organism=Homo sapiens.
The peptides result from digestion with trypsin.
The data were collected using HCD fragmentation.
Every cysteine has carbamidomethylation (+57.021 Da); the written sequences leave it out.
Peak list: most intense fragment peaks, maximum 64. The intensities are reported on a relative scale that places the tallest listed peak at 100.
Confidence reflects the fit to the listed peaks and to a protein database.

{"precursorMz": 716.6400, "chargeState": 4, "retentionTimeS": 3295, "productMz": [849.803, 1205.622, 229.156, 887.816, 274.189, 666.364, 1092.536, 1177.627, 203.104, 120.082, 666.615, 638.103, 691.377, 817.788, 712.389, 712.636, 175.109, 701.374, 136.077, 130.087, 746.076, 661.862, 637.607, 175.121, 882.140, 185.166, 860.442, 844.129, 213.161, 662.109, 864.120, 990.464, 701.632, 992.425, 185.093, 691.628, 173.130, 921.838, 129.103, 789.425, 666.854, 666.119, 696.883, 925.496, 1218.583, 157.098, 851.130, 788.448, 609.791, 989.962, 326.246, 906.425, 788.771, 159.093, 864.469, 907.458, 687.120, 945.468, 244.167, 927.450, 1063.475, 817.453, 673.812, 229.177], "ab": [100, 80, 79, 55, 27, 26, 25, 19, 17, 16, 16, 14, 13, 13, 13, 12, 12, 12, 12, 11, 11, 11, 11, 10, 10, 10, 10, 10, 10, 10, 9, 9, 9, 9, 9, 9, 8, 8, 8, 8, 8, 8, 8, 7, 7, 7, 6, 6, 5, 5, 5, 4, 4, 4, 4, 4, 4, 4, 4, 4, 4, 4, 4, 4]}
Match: TTNPSKYIRFIYNRVVLEHEEVR (very likely)
PTMs: none | Elemental formula: C129H203N37O37 | Share of listed intensity explained: 38% | From protein: Coatomer subunit gamma-1 (COPG1, Q9Y678) | Residues: 466-488 | Neutral mass: 2862.531 Da | Stretches of unproven order: K6-Y7, I8-E21
Peak assignments:
F immonium 120.082
Y immonium 136.077
a2 175.109
y1 175.121
b2-H2O 185.093
b2 203.104
y2 274.189
y20++++ 637.607
y21++++ 666.119
y16+++ 691.377
p-NH3++++ 712.389
p-NH3++++ isotope 712.636
y18+++ 788.448
y19+++ 817.453
y20+++ 849.803
b21+++ 864.120
y21+++ 887.816